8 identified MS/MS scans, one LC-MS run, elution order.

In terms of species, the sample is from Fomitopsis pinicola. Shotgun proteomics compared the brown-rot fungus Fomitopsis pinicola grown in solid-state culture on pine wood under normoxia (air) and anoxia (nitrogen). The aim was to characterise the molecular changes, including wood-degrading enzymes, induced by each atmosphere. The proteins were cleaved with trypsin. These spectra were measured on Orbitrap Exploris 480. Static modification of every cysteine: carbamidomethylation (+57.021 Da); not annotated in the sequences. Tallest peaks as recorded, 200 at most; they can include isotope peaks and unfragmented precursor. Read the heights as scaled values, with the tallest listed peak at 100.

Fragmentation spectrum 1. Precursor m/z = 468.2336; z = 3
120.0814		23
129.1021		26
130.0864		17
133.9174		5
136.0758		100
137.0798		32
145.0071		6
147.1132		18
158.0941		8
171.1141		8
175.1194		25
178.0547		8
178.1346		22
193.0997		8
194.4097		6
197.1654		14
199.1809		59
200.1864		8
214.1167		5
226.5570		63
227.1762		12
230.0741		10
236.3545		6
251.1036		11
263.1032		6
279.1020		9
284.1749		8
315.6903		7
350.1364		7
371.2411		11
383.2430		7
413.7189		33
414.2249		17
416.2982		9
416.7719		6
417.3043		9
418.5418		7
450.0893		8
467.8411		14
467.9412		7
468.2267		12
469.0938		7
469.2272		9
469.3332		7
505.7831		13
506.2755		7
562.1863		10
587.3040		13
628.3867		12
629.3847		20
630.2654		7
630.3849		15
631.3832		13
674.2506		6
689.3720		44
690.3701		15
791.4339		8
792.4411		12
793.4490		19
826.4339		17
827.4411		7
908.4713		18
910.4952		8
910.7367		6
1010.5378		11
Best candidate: GGDYAIHGGGFPVR
Reliability: 0.90
Other candidates: none close
Peaks accounted for: 136.0758 imm. Y | 689.3720 y7 | 413.7189 y8^2+ | 175.1194 y1 | 120.0814 imm. F | 414.2249 y8^2+ isotope | 826.4339 y8 | 690.3701 y7 isotope | 505.7831 y10^2+ | 587.3040 y11^2+ | 1010.5378 y10 | 371.2411 y3 | 230.0741 b3 | 158.0941 y1-NH3 | 350.1364 internal DYA | 827.4411 y8 isotope

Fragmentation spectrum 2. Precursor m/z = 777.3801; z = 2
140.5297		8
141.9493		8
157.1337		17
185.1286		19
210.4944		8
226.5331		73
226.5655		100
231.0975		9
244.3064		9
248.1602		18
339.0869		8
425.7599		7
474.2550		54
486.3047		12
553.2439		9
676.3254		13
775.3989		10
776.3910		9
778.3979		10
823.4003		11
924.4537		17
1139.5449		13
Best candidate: IATENTTFAMPETK
Reliability: 0.99
Other candidates: none close
Peaks accounted for: 474.2550 y4 | 185.1286 b2 | 248.1602 y2 | 157.1337 a2 | 924.4537 y8 | 1139.5449 y10 | 676.3254 y6 | 823.4003 y7

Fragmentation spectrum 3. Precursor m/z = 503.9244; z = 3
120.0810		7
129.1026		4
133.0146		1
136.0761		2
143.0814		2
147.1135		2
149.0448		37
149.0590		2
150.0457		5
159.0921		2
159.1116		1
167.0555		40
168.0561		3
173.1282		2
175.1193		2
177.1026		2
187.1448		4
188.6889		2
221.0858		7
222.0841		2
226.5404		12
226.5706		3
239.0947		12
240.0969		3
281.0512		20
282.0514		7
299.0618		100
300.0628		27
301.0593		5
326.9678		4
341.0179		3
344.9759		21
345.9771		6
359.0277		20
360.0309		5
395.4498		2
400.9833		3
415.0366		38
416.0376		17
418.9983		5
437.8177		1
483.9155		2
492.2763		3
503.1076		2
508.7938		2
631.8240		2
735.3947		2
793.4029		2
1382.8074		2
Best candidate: AAQDELFKDPTFK
Reliability: 0.90
Other candidates: none close
Peaks accounted for: 120.0810 imm. F | 129.1026 y1-H2O | 492.2763 y4 | 147.1135 y1 | 143.0814 b2 | 735.3947 y6

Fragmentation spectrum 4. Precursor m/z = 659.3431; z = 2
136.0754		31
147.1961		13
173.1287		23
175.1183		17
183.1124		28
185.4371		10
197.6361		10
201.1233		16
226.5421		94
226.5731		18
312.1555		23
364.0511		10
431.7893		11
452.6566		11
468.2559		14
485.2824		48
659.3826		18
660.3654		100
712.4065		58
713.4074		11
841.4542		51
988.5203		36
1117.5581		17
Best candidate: VTEFEGGLPGGVR
Reliability: 0.99
Other candidates: none close
Peaks accounted for: 712.4065 y8 | 841.4542 y9 | 485.2824 y5 | 988.5203 y10 | 183.1124 b2-H2O | 173.1287 a2 | 312.1555 b3-H2O | 175.1183 y1 | 1117.5581 y11 | 201.1233 b2 | 468.2559 y5-NH3 | 713.4074 y8 isotope

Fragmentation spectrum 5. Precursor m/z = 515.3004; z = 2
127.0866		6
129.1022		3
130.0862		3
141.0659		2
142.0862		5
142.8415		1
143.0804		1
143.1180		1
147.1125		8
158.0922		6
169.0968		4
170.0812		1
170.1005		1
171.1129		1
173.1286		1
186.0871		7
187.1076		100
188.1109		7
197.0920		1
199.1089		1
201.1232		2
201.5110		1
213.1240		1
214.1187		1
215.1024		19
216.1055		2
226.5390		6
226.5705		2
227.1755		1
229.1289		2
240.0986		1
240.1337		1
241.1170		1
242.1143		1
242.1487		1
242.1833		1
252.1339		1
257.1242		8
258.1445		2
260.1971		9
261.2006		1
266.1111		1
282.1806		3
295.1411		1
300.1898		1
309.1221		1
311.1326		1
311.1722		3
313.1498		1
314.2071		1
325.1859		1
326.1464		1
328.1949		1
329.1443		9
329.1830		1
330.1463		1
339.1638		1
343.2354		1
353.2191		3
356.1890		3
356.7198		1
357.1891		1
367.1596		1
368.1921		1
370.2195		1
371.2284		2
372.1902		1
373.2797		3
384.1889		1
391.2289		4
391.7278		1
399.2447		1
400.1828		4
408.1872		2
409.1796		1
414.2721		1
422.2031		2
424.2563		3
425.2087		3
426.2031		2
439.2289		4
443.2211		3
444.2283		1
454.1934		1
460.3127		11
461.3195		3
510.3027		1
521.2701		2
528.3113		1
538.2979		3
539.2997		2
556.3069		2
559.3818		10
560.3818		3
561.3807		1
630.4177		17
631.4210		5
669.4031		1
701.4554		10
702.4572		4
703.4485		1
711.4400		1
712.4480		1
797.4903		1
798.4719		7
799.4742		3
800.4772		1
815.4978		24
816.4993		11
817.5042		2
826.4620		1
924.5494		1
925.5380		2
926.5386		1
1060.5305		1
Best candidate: DVNAAVSIIK
Reliability: 0.99
Other candidates: none close
Peaks accounted for: 187.1076 a2 | 815.4978 y8 | 215.1024 b2 | 630.4177 y6 | 460.3127 y4 | 816.4993 y8 isotope | 701.4554 y7 | 559.3818 y5 | 329.1443 b3 | 260.1971 y2 | 257.1242 internal NAA | 147.1125 y1 | 186.0871 internal NA | 188.1109 a2 isotope | 798.4719 y8-NH3 | 158.0922 internal NA-CO | 631.4210 y6 isotope | 702.4572 y7 isotope | 400.1828 b4 | 373.2797 y3 | 129.1022 y1-H2O | 130.0862 y1-NH3 | 560.3818 y5 isotope | 799.4742 y8-NH3 isotope | 461.3195 y4 isotope | 282.1806 internal VSI-H2O | 371.2284 internal AVSI | 201.1232 internal SI | 817.5042 y8 2nd isotope | 216.1055 b2 isotope | 258.1445 internal AVS | 214.1187 internal VN | 240.1337 internal AVS-H2O | 300.1898 internal VSI | 330.1463 b3 isotope | 261.2006 y2 isotope | 197.0920 b2-H2O | 242.1487 internal AAV | 372.1902 a4 | 173.1286 internal SI-CO | 227.1755 internal II | 314.2071 internal SII | 800.4772 y8-NH3 2nd isotope | 311.1326 b3-H2O | 143.0804 internal AA | 329.1830 internal AAVS | 561.3807 y5 2nd isotope | 454.1934 b5-NH3 | 143.1180 internal AV-CO | 171.1129 internal AV | 399.2447 y8-H2O^2+ | 797.4903 y8-H2O

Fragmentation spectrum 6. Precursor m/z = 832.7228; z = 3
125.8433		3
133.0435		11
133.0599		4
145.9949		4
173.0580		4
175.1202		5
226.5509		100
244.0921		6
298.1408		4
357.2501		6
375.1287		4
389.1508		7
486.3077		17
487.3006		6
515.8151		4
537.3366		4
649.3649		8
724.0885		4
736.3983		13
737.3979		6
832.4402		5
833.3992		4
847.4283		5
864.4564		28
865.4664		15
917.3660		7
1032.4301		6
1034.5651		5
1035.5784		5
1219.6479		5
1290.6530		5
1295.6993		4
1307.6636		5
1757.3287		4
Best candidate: IDCVDQADLCSANGIQSYPTLR
Reliability: 0.90
Other candidates: none close
Peaks accounted for: 864.4564 y7 | 486.3077 y4 | 865.4664 y7 isotope | 736.3983 y6 | 133.0435 imm. C(cam) | 649.3649 y5 | 917.3660 b8 | 389.1508 b3 | 737.3979 y6 isotope | 1034.5651 y9 | 1219.6479 y11 | 175.1202 y1 | 847.4283 y7-NH3

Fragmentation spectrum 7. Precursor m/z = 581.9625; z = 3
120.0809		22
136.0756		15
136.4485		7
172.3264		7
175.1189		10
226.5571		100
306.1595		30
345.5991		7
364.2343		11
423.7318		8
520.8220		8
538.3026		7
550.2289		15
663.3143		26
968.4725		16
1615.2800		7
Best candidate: LIHPSTGFDIIEDMR
Reliability: 0.90
Other candidates: none close
Peaks accounted for: 306.1595 y2 | 663.3143 y5 | 120.0809 imm. F | 550.2289 y4 | 364.2343 b3 | 175.1189 y1

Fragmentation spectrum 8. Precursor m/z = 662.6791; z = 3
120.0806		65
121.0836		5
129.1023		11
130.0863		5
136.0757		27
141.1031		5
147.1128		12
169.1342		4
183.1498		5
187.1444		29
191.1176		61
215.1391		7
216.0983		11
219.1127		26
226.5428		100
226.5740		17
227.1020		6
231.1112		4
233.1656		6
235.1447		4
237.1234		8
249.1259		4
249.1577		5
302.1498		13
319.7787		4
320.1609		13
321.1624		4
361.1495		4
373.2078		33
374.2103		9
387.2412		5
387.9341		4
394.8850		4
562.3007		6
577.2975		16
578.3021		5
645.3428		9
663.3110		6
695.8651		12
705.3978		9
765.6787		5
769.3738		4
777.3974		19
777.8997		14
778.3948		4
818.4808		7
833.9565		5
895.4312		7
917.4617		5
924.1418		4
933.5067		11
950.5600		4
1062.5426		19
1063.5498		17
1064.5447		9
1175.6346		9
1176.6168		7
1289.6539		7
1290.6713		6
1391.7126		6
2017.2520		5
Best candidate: AFTLYTNLEDLKGFPEK
Reliability: 0.99
Other candidates: none close
Peaks accounted for: 120.0806 imm. F | 191.1176 a2 | 373.2078 y3 | 187.1444 internal TL-CO | 136.0757 imm. Y | 219.1127 b2 | 777.3974 y13^2+ | 1062.5426 y9 | 1063.5498 y9 isotope | 577.2975 y5 | 777.8997 y13^2+ isotope | 302.1498 b3-H2O | 320.1609 b3 | 147.1128 y1 | 695.8651 y12^2+ | 129.1023 y1-H2O | 933.5067 y8 | 216.0983 internal TN | 374.2103 y3 isotope | 1064.5447 y9 2nd isotope | 1175.6346 y10 | 645.3428 y11^2+ | 705.3978 y6 | 215.1391 internal TL | 818.4808 y7 | 227.1020 internal PE | 1391.7126 b12-H2O | 130.0863 y1-NH3 | 121.0836 imm. F isotope | 578.3021 y5 isotope | 778.3948 y13^2+ 2nd isotope | 249.1259 internal FT | 321.1624 b3 isotope | 231.1112 internal FT-H2O